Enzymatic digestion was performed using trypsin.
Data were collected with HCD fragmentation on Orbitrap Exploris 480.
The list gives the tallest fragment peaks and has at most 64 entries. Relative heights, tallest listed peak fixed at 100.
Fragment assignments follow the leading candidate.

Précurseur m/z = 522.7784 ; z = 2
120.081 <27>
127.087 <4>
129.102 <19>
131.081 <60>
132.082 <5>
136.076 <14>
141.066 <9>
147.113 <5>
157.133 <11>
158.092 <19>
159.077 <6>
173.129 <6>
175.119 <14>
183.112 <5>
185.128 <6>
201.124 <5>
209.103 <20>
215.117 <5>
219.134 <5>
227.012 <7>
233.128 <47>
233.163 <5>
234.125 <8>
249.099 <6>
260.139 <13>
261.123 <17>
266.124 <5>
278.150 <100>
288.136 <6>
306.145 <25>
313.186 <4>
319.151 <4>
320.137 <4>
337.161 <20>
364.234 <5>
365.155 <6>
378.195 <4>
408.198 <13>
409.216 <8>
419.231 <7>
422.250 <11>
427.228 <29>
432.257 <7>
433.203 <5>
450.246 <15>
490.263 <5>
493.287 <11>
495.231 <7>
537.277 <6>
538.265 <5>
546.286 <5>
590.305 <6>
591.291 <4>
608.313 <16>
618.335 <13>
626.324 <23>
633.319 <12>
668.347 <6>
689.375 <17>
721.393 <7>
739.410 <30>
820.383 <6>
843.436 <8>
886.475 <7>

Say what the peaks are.
219.134,y2
427.228,y4
278.150,y5^2
626.324,y6
739.410,y7
886.475,y8
159.077,b1
306.145,b2
419.231,b3
490.263,b4
378.195,b6^2
201.124,y2-H2O
409.216,y4-H2O
537.277,y5-H2O
538.265,y5-NH3
608.313,y6-H2O
721.393,y7-H2O
288.136,b2-H2O
131.081,a1
157.133,LA-CO internal
185.128,LA internal
209.103,HA internal
266.124,QH internal
313.186,LAQ internal
337.161,AQH internal
408.198,AQHA internal
450.246,LAQH internal
120.081,imm. F

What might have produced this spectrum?
* (cam)-TFLAQHASL | 90%

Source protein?
Transcription and mRNA export factor ENY2 (ENY2, Q9NPA8), residues 93 to 101.

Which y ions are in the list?
y2, y4, y5, y6, y7 and y8.

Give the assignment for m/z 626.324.
You are looking at y6 at m/z 626.324, which corresponds to the last 6 residues (AQHASL), charge 1+.

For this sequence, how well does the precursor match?
m/z (calc) = 522.7773; error = +2.2 ppm.